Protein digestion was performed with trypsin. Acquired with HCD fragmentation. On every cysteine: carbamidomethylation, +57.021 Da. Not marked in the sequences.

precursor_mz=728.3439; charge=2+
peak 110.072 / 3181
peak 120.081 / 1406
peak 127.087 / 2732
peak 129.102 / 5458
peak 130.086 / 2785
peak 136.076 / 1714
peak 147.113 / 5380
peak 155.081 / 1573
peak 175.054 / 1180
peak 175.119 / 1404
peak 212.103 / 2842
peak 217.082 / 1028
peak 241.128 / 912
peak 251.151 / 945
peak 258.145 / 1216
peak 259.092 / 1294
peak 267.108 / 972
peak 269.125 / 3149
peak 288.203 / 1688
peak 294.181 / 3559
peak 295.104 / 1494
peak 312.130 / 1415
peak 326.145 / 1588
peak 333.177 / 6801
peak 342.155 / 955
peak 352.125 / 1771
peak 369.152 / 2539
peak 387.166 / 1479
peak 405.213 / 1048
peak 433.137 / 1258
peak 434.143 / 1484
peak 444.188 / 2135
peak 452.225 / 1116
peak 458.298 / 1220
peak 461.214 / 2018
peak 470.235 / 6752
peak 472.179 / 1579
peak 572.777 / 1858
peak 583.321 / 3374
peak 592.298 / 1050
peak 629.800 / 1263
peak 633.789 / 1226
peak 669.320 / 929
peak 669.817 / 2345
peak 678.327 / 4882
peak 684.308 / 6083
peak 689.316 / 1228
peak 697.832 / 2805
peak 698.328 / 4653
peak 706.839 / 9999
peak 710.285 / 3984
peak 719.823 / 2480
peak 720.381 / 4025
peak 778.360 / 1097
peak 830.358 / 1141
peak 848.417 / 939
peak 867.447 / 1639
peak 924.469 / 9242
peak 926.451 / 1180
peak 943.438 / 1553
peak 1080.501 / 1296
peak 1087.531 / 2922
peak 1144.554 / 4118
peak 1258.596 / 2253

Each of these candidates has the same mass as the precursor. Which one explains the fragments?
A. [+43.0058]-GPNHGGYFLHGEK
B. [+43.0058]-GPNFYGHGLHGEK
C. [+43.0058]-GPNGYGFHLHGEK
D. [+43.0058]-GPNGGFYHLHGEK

Answer C: [+43.0058]-GPNGYGFHLHGEK. Matching b and y ions: 10 for A, 10 for B, 15 for C and 13 for D.

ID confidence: confident
Peak assignments:
110.072,immonium H
120.081,immonium F
129.102,y1-H2O
130.086,y1-NH3
136.076,immonium Y
147.113,y1
212.103,int. PN
251.151,int. HL
258.145,y2-H2O
269.125,int. PNG
295.104,b3-NH3
312.130,b3
333.177,y3
342.155,int. GFH
352.125,b4-NH3
369.152,b4
452.225,y4-H2O
470.235,y4
572.777,y10^2
583.321,y5
629.800,y11^2
669.320,y12-H2O^2
669.817,y12-NH3^2
678.327,y12^2
719.823,precursor-NH3^2
720.381,y6
867.447,y7
924.469,y8
1087.531,y9
1144.554,y10
1258.596,y11